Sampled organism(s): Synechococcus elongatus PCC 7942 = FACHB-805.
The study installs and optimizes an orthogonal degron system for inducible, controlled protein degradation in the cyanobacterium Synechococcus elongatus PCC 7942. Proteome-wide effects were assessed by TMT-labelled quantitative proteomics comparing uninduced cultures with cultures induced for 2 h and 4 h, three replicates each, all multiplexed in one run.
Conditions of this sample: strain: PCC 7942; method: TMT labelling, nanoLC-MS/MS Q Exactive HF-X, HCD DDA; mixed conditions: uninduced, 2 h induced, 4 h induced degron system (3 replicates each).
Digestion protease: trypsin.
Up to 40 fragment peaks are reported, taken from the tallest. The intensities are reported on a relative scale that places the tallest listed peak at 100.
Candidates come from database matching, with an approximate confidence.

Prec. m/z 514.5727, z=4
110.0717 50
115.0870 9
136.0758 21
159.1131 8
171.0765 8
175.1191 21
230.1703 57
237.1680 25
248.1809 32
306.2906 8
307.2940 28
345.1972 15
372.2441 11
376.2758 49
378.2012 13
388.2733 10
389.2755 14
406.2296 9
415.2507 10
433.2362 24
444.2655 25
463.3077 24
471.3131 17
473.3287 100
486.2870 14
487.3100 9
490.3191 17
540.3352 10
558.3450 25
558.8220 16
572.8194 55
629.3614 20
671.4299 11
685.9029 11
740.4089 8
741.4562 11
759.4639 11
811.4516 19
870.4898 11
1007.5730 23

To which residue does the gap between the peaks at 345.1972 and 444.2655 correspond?
The spacing of 99.0683 matches valine (V), whose residue mass is 99.0684.

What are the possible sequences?
(tmt)-DVAPQAPVHILVIPK(tmt)
Probability: 99%

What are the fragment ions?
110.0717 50 immonium H
115.0870 9 unassigned
136.0758 21 unassigned
159.1131 8 unassigned
171.0765 8 unassigned
175.1191 21 unassigned
230.1703 57 whole tag
237.1680 25 y2^2+
248.1809 32 unassigned
306.2906 8 unassigned
307.2940 28 unassigned
345.1972 15 b1
372.2441 11 unassigned
376.2758 49 y1
378.2012 13 unassigned
388.2733 10 unassigned
389.2755 14 unassigned
406.2296 9 unassigned
415.2507 10 unassigned
433.2362 24 unassigned
444.2655 25 b2
463.3077 24 unassigned
471.3131 17 unassigned
473.3287 100 y2
486.2870 14 unassigned
487.3100 9 a3
490.3191 17 unassigned
540.3352 10 unassigned
558.3450 25 unassigned
558.8220 16 unassigned
572.8194 55 b9^2+
629.3614 20 b10^2+
671.4299 11 unassigned
685.9029 11 b11^2+
740.4089 8 b5
741.4562 11 unassigned
759.4639 11 unassigned
811.4516 19 b6
870.4898 11 unassigned
1007.5730 23 b8

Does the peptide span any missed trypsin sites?
No, none.

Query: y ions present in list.
y1 and y2.

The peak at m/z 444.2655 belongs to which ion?
At m/z 444.2655 the ion is b2, which denotes the first 2 residues (DV), charge 1+.